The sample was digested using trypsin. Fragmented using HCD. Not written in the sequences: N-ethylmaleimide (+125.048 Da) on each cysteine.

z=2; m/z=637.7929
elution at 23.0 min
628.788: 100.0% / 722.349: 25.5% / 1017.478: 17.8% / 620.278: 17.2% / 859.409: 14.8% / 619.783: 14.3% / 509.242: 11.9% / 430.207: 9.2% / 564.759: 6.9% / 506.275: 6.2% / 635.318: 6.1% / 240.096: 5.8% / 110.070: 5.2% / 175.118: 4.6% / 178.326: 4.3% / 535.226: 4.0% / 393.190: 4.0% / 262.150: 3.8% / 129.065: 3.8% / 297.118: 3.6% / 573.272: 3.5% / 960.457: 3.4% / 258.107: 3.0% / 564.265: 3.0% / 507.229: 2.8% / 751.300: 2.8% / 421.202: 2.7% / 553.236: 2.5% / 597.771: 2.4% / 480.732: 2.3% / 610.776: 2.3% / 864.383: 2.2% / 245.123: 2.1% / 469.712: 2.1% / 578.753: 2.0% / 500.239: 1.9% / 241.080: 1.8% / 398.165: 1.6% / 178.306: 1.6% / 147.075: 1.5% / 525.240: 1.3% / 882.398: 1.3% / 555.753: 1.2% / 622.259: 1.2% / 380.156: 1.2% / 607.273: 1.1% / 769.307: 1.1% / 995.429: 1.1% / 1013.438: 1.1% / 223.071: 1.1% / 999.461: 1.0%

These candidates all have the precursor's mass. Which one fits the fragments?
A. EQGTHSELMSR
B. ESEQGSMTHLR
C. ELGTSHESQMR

Which one? A, EQGTHSELMSR. Number of matched b and y ions: 18 for A, 2 for B and 2 for C.

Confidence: high, 99%
Interpreted peaks:
* 628.788 = precursor-H2O 2+
* 722.349 = y6
* 1017.478 = y9
* 859.409 = y7
* 509.242 = y9 2+
* 430.207 = y7 2+
* 564.759 = y10-NH3 2+
* 506.275 = y4
* 635.318 = y5
* 240.096 = b2-H2O
* 110.070 = imm(H)
* 175.118 = y1
* 535.226 = b5-H2O
* 393.190 = y3
* 262.150 = y2
* 297.118 = b3-H2O
* 573.272 = y10 2+
* 960.457 = y8
* 258.107 = b2
* 564.265 = y10-H2O 2+
* 751.300 = b7-H2O
* 421.202 = y7-H2O 2+
* 553.236 = b5
* 480.732 = y8 2+
* 864.383 = b8-H2O
* 245.123 = y2-NH3
* 500.239 = y9-H2O 2+
* 241.080 = b2-NH3
* 398.165 = b4-H2O
* 525.240 = a5
* 882.398 = b8
* 622.259 = b6-H2O
* 769.307 = b7
* 995.429 = b9-H2O
* 1013.438 = b9
* 999.461 = y9-H2O